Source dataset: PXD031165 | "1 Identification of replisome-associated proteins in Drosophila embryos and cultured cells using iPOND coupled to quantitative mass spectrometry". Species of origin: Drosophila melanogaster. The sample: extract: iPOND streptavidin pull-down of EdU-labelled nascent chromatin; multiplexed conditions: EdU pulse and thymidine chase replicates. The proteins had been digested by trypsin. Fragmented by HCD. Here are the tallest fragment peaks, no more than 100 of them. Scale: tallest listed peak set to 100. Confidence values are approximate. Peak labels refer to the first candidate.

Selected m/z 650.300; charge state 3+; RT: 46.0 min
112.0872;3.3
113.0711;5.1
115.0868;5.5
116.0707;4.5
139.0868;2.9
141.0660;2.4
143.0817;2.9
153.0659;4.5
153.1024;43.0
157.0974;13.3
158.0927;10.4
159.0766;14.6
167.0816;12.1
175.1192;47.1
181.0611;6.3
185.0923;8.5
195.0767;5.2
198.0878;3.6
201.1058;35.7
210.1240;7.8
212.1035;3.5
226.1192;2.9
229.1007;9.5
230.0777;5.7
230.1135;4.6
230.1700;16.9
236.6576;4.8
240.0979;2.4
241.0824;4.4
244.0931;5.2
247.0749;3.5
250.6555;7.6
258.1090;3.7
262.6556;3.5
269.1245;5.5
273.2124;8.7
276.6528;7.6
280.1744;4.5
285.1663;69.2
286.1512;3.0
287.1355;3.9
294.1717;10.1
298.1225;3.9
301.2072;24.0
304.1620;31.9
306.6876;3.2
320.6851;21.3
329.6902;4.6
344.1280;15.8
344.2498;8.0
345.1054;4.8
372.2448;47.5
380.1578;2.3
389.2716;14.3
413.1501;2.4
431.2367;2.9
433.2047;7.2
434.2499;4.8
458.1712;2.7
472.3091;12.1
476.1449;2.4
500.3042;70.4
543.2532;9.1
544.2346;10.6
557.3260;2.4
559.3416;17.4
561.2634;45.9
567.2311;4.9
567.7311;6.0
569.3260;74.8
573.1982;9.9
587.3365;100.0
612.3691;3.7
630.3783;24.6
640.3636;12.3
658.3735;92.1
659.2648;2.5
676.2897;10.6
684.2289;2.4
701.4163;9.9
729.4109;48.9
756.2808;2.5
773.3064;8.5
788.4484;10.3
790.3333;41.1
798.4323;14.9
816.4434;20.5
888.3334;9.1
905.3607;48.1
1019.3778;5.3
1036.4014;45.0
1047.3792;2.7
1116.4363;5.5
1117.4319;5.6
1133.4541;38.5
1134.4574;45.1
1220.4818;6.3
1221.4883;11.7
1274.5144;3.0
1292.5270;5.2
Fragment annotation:
175.1192  y_1 +R
304.1620  y_2 +E
433.2047  y_3 +E
561.2634  y_4 +Q
676.2897  y_5 +D
790.3333  y_6 +N
905.3607  y_7 +D
1036.4014  y_8 +M
1133.4541  y_9 +P
567.2311  y_9^2
1220.4818  y_10 +S
301.2072  b_1 +(tmt)-A
372.2448  b_2 +A
500.3042  b_3 +Q
587.3365  b_4 +S
658.3735  b_5 +A
729.4109  b_6 +A
816.4434  b_7 +S
158.0927  y_1-NH3
286.1512  y_2-H2O
287.1355  y_2-NH3
543.2532  y_4-H2O
544.2346  y_4-NH3
659.2648  y_5-NH3
773.3064  y_6-NH3
888.3334  y_7-NH3
1019.3778  y_8-NH3
1116.4363  y_9-NH3
569.3260  b_4-H2O
640.3636  b_5-H2O
798.4323  b_7-H2O
273.2124  a_1
344.2498  a_2
472.3091  a_3
559.3416  a_4
630.3783  a_5
701.4163  a_6
788.4484  a_7
115.0868  int(AA-CO)
141.0660  int(SA-H2O)
143.0817  int(AA)
157.0974  int(SP-CO)
159.0766  int(SA)
167.0816  int(SP-H2O)
185.0923  int(SP)
201.1058  int(PM-CO)
212.1035  int(SAA-H2O)
229.1007  int(PM)
230.0777  int(DN)
230.1135  int(SAA)
240.0979  int(QE-H2O)
244.0931  int(DQ)
247.0749  int(MD)
258.1090  int(QE)
344.1280  int(PMD)
345.1054  int(DND)
458.1712  int(PMDN)
476.1449  int(MDND)
573.1982  int(PMDND)
112.0872  imm(R-NH3)
230.1700  whole tag
567.7311  y_9^2 iso1
1117.4319  y_9-NH3 iso1
1134.4574  y_9 iso1
Best match: (tmt)-AAQSAASPMDNDQEER (99%)
Share of listed intensity explained: 81%; Backbone bonds with an ion: 15 of 15; Taxon: Drosophila melanogaster; Stretches of unproven order: none